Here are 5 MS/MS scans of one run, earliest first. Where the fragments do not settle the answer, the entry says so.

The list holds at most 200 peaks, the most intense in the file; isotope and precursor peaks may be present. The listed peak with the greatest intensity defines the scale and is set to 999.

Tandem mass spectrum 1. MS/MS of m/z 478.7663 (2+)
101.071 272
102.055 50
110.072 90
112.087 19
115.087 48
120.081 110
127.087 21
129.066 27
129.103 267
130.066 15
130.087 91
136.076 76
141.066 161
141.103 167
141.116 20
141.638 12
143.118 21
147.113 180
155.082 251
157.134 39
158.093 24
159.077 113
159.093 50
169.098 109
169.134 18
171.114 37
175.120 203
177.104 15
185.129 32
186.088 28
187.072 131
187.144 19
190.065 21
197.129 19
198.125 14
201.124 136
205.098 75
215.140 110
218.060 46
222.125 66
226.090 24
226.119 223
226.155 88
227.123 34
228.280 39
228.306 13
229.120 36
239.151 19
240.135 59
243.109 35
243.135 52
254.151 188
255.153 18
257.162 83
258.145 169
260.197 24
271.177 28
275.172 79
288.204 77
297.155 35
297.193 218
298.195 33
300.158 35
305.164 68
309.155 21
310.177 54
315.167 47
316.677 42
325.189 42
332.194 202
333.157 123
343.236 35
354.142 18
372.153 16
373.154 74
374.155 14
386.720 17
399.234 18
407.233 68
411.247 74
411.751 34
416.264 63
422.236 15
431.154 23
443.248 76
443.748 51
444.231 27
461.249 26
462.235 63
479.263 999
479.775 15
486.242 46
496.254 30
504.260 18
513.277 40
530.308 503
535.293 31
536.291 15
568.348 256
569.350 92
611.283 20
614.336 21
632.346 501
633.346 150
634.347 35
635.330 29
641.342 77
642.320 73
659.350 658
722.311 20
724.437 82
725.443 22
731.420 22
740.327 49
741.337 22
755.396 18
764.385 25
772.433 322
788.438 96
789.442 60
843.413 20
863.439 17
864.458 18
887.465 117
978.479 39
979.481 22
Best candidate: APGVPQM[Oxidation]LK
Reliability: confident, 99%
Interpreted peaks:
- 147.113: y(1)
- 260.197: y(2)
- 407.233: y(3)
- 535.293: y(4)
- 632.346: y(5)
- 316.677: y(5)^2
- 731.420: y(6)
- 788.438: y(7)
- 443.248: y(8)^2
- 169.098: b(2)
- 226.119: b(3)
- 325.189: b(4)
- 129.103: y(1)-H2O
- 130.087: y(1)-NH3
- 343.236: y(3)-CH4SO
- 568.348: y(5)-CH4SO
- 724.437: y(7)-CH4SO
- 411.247: y(8)-CH4SO^2
- 141.103: a(2)
- 198.125: a(3)
- 297.193: a(4)
- 101.071: imm Q
- 227.123: b(3)+i
- 298.195: a(4)+i
- 411.751: y(8)-CH4SO^2+i
- 443.748: y(8)^2+i
- 569.350: y(5)-CH4SO+i
- 633.346: y(5)+i
- 634.347: y(5)+2i
- 725.443: y(7)-CH4SO+i
- 789.442: y(7)+i

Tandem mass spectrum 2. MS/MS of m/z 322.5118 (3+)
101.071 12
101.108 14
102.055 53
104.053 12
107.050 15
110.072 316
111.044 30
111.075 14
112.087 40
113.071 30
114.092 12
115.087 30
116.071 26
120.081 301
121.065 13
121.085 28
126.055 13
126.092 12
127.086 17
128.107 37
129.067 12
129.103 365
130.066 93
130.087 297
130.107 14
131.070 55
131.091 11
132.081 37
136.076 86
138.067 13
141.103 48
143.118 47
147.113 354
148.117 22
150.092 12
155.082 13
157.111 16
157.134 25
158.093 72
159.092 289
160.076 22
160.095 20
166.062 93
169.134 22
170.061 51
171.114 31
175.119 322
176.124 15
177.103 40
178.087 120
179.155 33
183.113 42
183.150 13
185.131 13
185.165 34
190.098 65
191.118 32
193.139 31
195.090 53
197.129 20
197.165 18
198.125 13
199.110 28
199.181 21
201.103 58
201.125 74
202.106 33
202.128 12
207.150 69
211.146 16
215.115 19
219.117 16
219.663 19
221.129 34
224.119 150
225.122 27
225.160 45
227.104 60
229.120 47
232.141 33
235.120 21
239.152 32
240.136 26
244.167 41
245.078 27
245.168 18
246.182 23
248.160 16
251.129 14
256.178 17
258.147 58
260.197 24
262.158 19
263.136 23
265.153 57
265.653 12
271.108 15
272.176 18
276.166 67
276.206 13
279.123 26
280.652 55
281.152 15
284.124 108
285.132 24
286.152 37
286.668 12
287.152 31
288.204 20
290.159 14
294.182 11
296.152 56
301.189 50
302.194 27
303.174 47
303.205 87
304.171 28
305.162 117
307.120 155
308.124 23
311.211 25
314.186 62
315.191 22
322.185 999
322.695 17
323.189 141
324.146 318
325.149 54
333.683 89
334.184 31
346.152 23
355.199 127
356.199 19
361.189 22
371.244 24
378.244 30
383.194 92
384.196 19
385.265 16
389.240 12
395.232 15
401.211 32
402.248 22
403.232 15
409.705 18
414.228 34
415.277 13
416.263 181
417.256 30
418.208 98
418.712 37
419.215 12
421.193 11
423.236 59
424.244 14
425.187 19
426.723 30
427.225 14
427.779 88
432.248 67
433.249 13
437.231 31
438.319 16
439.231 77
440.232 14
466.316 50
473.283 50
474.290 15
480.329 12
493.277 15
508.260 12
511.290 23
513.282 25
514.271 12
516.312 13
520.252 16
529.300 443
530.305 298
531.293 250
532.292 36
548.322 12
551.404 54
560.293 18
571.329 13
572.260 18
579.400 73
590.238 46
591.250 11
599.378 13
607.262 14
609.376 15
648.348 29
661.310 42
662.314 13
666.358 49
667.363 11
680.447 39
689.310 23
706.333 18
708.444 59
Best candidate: LWHPEGVK
Reliability: confident, 99%
Interpreted peaks:
- 147.113: y(1)
- 246.182: y(2)
- 303.205: y(3)
- 432.248: y(4)
- 529.300: y(5)
- 265.153: y(5)^2
- 177.103: y(5)^3
- 666.358: y(6)
- 333.683: y(6)^2
- 426.723: y(7)^2
- 437.231: b(3)
- 219.117: b(3)^2
- 129.103: y(1)-H2O
- 130.087: y(1)-NH3
- 511.290: y(5)-H2O
- 648.348: y(6)-H2O
- 418.208: y(7)-NH3^2
- 401.211: b(7)-H2O^2
- 272.176: a(2)
- 284.124: internal PEG
- 383.194: internal PEGV
- 101.108: imm K
- 102.055: imm E
- 110.072: imm H
- 159.092: imm W
- 111.075: imm H+i
- 130.107: y(1)-H2O+i
- 131.091: y(1)-NH3+i
- 148.117: y(1)+i
- 160.095: imm W+i
- 265.653: y(5)^2+i
- 334.184: y(6)^2+i
- 384.196: internal PEGV+i
- 418.712: y(7)-NH3^2+i
- 419.215: y(7)-NH3^2+2i
- 427.225: y(7)^2+i
- 433.249: y(4)+i
- 530.305: y(5)+i
- 667.363: y(6)+i
Further peaks fit a co-eluting peptide: LVRPLIEK, charge 3, m/z 323.22; its peaks: y(3) 389.240, b(4) 466.316, b(5) 579.400, y(5) 599.378

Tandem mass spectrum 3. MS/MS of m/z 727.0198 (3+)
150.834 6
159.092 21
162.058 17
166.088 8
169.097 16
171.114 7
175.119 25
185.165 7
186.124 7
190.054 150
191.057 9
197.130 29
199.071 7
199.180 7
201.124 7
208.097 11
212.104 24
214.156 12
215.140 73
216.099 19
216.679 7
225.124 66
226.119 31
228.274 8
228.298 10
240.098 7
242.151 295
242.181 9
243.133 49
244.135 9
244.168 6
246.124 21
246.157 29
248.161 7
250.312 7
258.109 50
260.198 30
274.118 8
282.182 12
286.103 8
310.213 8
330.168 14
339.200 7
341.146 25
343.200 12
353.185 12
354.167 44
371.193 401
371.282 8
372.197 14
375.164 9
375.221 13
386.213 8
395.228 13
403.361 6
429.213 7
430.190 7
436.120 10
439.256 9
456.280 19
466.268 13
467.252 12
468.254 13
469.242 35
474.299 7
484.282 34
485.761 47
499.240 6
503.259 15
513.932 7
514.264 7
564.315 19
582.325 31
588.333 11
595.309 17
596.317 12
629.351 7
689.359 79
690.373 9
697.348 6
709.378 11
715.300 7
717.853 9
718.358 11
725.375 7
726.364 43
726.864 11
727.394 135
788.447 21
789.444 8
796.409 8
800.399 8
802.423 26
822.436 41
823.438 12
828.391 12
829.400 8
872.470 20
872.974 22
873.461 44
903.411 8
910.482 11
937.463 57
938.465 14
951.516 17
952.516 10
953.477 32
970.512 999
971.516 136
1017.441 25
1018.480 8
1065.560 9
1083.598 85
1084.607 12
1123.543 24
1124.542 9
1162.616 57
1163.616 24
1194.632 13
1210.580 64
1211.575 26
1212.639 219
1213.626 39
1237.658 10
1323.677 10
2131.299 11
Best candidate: [Acetyl]-M[Oxidation]MDPQDKLPNYVTNVDLK
Reliability: leaning, 80%
Close rivals: [Acetyl]-MM[Oxidation]DPQDKLPNYVTNVDLK [doubtful, 10%]
Localization is not certain.
Interpreted peaks (top candidate):
- 260.198: y(2)
- 375.221: y(3)
- 474.299: y(4)
- 588.333: y(5)
- 788.447: y(7)
- 951.516: y(8)
- 1065.560: y(9)
- 1162.616: y(10)
- 872.470: y(15)^2
- 190.054: b(1)
- 436.120: b(3)
- 1017.441: b(8)
- 456.280: y(4)-H2O
- 386.213: y(7)-NH3^2
- 467.252: y(8)-H2O^2
- 629.351: y(11)-H2O^2
- 162.058: a(1)
- 191.057: b(1)+i
- 789.444: y(7)+i
- 872.974: y(15)^2+i
- 952.516: y(8)+i
- 1163.616: y(10)+i
Further peaks fit a co-eluting peptide: LQEIPAIWQEAR, charge 2, m/z 727.40; its peaks: y(1) 175.119, b(2) 242.151, y(2) 246.157, b(3) 371.193, y(4) 503.259, y(6) 802.423, y(7) 873.461, y(8) 970.512, y(9) 1083.598, y(10) 1212.639

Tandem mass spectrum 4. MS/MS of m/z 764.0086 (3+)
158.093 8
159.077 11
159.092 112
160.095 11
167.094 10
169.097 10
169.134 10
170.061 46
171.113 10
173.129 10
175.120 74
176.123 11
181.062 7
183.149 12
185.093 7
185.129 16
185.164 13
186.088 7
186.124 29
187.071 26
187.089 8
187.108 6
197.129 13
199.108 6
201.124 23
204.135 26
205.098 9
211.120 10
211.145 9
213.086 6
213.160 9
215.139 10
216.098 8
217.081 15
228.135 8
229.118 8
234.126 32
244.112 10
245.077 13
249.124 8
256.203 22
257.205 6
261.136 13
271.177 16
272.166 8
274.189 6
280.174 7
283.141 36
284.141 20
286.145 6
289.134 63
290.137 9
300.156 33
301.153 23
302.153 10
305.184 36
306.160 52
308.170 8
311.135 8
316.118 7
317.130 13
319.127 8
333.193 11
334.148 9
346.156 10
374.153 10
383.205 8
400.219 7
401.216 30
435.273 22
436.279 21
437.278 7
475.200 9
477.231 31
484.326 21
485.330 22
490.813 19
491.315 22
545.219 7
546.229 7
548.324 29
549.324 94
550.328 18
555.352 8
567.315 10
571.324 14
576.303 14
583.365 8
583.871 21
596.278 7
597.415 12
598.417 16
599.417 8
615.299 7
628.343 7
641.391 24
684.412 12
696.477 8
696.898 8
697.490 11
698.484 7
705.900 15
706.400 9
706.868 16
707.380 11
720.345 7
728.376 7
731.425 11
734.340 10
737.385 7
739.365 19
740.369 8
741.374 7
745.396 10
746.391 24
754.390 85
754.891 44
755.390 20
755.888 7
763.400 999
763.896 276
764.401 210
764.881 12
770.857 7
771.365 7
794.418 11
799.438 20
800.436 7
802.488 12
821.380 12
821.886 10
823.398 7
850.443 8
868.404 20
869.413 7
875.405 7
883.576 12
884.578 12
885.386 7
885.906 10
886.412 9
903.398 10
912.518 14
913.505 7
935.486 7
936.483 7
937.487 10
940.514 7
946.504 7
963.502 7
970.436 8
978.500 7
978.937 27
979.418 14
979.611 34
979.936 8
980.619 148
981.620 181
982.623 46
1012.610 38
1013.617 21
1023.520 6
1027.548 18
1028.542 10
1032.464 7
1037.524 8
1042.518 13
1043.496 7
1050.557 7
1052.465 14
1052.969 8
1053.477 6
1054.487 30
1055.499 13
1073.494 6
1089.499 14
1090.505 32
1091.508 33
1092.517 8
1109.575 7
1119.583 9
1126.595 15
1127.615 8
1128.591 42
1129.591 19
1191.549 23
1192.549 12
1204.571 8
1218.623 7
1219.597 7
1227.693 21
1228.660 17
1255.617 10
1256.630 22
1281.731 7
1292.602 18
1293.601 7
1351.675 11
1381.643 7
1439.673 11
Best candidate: WFGEETTFTHWEYVGDTGK
Reliability: confident, 99%
Interpreted peaks:
- 204.135: y(2)
- 305.184: y(3)
- 477.231: y(5)
- 576.303: y(6)
- 739.365: y(7)
- 868.404: y(8)
- 1054.487: y(9)
- 1191.549: y(10)
- 596.278: y(10)^2
- 1292.602: y(11)
- 1439.673: y(12)
- 720.345: y(12)^2
- 770.857: y(13)^2
- 821.380: y(14)^2
- 885.906: y(15)^2
- 978.937: y(17)^2
- 1052.465: y(18)^2
- 186.124: y(2)-H2O
- 187.108: y(2)-NH3
- 970.436: y(17)-NH3^2
- 306.160: a(2)
- 159.092: imm W
- 160.095: imm W+i
- 740.369: y(7)+i
- 741.374: y(7)+2i
- 771.365: y(13)^2+i
- 821.886: y(14)^2+i
- 869.413: y(8)+i
- 886.412: y(15)^2+i
- 1052.969: y(18)^2+i
- 1053.477: y(18)^2+2i
- 1055.499: y(9)+i
- 1192.549: y(10)+i
- 1293.601: y(11)+i
Further peaks fit a co-eluting peptide: GELVTDIDIGIPER, charge 2, m/z 763.91; its peaks: y(1) 175.120, b(2) 187.071, b(3) 300.156, y(3) 401.216, y(5) 571.324, b(6) 615.299, y(7) 799.438, y(8) 912.518, y(9) 1027.548, b(11) 1126.595, y(10) 1128.591

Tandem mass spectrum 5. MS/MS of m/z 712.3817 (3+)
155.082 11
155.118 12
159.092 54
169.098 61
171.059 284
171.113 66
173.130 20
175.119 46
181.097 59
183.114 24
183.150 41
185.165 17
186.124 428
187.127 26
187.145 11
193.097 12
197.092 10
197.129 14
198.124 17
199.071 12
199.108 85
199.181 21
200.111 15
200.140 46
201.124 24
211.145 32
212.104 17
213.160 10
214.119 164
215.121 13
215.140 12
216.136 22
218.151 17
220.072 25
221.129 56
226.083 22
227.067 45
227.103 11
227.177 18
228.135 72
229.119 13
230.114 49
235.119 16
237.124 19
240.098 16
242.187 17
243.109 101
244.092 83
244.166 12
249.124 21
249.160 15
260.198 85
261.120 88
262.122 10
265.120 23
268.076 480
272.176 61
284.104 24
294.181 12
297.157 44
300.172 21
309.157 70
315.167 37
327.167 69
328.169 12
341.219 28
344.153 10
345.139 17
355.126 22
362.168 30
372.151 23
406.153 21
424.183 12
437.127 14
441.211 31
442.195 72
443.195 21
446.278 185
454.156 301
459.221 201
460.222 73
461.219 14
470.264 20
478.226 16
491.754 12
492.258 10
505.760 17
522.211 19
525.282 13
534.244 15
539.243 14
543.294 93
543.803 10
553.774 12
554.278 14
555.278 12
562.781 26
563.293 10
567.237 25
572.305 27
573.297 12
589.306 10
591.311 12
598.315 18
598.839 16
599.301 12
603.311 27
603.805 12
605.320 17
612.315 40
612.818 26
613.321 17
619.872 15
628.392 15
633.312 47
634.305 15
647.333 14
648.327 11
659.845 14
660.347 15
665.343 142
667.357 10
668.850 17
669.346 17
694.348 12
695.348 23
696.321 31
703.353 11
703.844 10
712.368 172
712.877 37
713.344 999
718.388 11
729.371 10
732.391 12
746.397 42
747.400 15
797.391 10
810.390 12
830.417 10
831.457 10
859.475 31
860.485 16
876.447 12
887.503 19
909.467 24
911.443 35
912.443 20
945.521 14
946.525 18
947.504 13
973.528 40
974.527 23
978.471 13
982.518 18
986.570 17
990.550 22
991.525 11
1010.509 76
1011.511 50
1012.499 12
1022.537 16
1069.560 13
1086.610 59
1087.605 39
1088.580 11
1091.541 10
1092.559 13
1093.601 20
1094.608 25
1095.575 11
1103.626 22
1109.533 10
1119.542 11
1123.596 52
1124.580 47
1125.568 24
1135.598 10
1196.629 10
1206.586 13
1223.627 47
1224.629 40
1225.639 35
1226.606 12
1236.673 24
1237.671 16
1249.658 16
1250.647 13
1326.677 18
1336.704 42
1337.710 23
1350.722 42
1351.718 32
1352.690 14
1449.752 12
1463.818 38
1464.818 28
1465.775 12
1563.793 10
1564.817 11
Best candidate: NVTYLPHGQNVLLNLPTQN
Reliability: confident, 99%
Interpreted peaks:
- 261.120: y(2)
- 362.168: y(3)
- 459.221: y(4)
- 572.305: y(5)
- 214.119: b(2)
- 315.167: b(3)
- 478.226: b(4)
- 591.311: b(5)
- 1010.509: b(9)
- 505.760: b(9)^2
- 562.781: b(10)^2
- 1223.627: b(11)
- 612.315: b(11)^2
- 1336.704: b(12)
- 668.850: b(12)^2
- 243.109: y(2)-H2O
- 244.092: y(2)-NH3
- 345.139: y(3)-NH3
- 441.211: y(4)-H2O
- 442.195: y(4)-NH3
- 1236.673: y(11)-NH3
- 197.092: b(2)-NH3
- 297.157: b(3)-H2O
- 553.774: b(10)-H2O^2
- 1206.586: b(11)-NH3
- 603.311: b(11)-H2O^2
- 603.805: b(11)-NH3^2
- 659.845: b(12)-H2O^2
- 660.347: b(12)-NH3^2
- 186.124: a(2)
- 982.518: a(9)
- 309.157: internal PTQ-H2O
- 327.167: internal PTQ
- 341.219: internal LLN
- 534.244: internal PHGQN
- 633.312: internal PHGQNV
- 187.127: a(2)+i
- 215.121: b(2)+i
- 262.122: y(2)+i
- 328.169: internal PTQ+i
- 443.195: y(4)-NH3+i
- 460.222: y(4)+i
- 554.278: b(10)-H2O^2+i
- 612.818: b(11)^2+i
- 613.321: b(11)^2+2i
- 669.346: b(12)^2+i
- 1011.511: b(9)+i
- 1224.629: b(11)+i
- 1225.639: b(11)+2i
- 1237.671: y(11)-NH3+i
- 1337.710: b(12)+i

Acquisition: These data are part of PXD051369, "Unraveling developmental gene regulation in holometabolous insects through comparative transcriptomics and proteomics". Sample: Bombyx mori. Sample details: material: whole animal; time: pupa, day 3 post-pupation; stage: pupa. Enzyme: trypsin. The peptide ions were fragmented by HCD; the mass spectrometer was Orbitrap Exploris 480.